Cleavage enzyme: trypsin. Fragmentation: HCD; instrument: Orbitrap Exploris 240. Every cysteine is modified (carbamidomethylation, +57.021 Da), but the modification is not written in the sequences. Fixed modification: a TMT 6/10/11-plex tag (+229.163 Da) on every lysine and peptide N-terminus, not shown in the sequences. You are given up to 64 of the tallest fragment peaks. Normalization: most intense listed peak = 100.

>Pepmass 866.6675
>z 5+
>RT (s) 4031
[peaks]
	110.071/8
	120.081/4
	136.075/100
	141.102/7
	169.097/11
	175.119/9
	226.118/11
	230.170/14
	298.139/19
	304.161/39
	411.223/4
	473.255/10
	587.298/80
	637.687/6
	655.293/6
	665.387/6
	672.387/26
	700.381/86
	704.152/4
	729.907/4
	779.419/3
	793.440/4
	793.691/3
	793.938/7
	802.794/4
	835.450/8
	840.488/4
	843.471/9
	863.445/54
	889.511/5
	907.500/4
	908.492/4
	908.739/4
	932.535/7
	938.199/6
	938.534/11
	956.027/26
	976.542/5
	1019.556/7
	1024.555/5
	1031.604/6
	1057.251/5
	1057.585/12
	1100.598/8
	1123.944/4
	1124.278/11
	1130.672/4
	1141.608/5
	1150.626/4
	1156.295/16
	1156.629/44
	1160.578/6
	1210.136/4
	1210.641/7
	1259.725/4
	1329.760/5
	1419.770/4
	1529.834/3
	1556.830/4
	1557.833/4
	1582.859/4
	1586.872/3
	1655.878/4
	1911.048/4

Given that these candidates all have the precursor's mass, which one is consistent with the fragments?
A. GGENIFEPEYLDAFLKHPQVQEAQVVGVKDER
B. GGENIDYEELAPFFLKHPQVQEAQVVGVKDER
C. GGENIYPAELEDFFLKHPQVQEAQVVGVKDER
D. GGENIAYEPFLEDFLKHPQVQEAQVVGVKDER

C, sequence GGENIYPAELEDFFLKHPQVQEAQVVGVKDER.

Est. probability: 99%
Assigned peaks: 136.075 [Y immonium], 700.381 [b5], 587.298 [b4], 863.445 [b6], 1156.629 [y26^3+ M+1], 304.161 [y2], 672.387 [a5], 956.027 [y15^2+], 298.139 [internal PAE], 1156.295 [y26^3+], 230.170 [cleaved tag], 1057.585 [y23^3+ M+1], 169.097 [internal PA], 938.534 [y20^3+ M+1], 226.118 [internal PQ], 1124.278 [y25^3+ M+1], 473.255 [b3], 843.471 [y13^2+], 175.119 [y1], 110.071 [H immonium], 835.450 [a6], 793.938 [y12^2+], 932.535 [y6], 1210.641 [y27^3+], 141.102 [internal PA-CO], 1019.556 [y22^3+], 1160.578 [b9], 655.293 [internal PAELED], 637.687 [y15^3+], 1031.604 [y7], 938.199 [y20^3+], 665.387 [y10^2+], 1024.555 [y16^2+], 1329.760 [y10], 976.542 [y21^3+], 1141.608 [b16^2+], 1057.251 [y23^3+], 120.081 [F immonium], 1259.725 [y18^2+], 1123.944 [y25^3+], 907.500 [y14^2+], 1130.672 [y8], 411.223 [internal PAEL], 1911.048 [y15], 729.907 [y11^2+], 1210.136 [b17^2+], 1586.872 [y12]